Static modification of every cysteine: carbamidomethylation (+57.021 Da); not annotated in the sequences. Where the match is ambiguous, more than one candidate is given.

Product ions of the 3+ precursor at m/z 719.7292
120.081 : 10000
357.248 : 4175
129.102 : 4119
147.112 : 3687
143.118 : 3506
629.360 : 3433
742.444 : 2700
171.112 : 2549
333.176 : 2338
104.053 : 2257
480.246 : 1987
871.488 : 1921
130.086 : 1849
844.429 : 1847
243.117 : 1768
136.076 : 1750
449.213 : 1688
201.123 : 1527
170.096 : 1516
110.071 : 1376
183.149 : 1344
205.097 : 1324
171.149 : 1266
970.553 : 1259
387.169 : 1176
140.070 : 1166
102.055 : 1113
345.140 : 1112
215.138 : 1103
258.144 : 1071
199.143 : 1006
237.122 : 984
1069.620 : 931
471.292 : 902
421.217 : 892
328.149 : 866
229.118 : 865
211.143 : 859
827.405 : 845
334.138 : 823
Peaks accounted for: 147.112 = y1, 357.248 = y3, 471.292 = y4, 629.360 = y6, 742.444 = y7, 871.488 = y8, 970.553 = y9, 1069.620 = y10, 171.112 = b2, 844.429 = b8, 129.102 = y1-H2O, 130.086 = y1-NH3, 827.405 = b8-NH3, 143.118 = a2, 171.149 = int. VV-CO, 183.149 = int. PL-CO, 199.143 = int. VV, 201.123 = int. VE-CO, 211.143 = int. PL, 229.118 = int. VE, 102.055 = imm E, 104.053 = imm M, 120.081 = imm F
Interpretation: AVFNGLNQMIVVELGTNPLK [high]
Modifications: none
Calculated mass: 2156.1664 Da
Precursor mass error: -0.3 ppm
Share of listed intensity explained: 70%
Bond coverage: 10 of 19
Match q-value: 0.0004

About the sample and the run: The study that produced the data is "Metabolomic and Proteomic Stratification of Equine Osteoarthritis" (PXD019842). This sample is of Equus caballus origin. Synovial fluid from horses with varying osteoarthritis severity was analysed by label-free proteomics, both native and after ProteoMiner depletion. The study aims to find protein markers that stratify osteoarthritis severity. The sample: material: synovial fluid; extract: ProteoMiner depleted. Proteins were proteolysed with trypsin. Instrument | Q Exactive.